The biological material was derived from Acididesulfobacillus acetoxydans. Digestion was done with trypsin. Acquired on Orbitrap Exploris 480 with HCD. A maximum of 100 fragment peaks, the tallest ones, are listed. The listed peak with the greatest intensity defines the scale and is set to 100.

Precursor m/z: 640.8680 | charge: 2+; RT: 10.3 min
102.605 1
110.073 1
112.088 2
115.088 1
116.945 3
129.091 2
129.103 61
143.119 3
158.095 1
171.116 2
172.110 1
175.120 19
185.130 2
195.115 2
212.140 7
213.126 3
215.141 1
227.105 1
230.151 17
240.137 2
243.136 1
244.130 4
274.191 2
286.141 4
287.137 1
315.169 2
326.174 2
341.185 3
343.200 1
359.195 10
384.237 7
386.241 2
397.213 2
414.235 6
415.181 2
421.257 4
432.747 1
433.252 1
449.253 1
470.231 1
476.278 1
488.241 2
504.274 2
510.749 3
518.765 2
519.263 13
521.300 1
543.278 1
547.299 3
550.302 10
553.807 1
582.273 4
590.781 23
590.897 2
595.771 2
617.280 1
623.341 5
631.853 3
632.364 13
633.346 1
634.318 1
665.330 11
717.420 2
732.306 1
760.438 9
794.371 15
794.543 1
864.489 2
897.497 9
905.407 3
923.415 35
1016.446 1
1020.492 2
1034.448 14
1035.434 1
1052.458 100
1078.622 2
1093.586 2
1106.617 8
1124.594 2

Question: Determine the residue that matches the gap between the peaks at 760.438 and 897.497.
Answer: The gap equals 137.059 and corresponds to histidine (H), which has a residue mass of 137.059.

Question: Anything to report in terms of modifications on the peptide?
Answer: No, none.

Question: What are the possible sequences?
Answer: AVGRHPVFIER
ID confidence: 99%

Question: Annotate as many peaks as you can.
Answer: [(175.120, "y1"), (897.497, "y7"), (760.438, "y6"), (1106.617, "b10"), (384.237, "b4"), (547.299, "y9-NH3++"), (143.119, "a2"), (171.116, "b2"), (864.489, "b8"), (717.420, "b7"), (1078.622, "a10"), (504.274, "b5-NH3"), (112.088, "imm R-NH3"), (1093.586, "y9-NH3"), (521.300, "b5"), (553.807, "b10++"), (433.252, "b8++ 13C"), (287.137, "y2-NH3"), (432.747, "b8++"), (158.095, "y1-NH3"), (110.073, "imm H"), (449.253, "y7++")]
Probable second peptide in the scan: TKEEEDEFVR, 2+, precursor 641.30. Ions: b2 230.151, y2 274.191, b3 359.195, y3 421.257, b4 488.241, y4 550.302, b5 617.280, y5 665.330, b6 732.306, y6 794.371, y7 923.415, y8 1052.458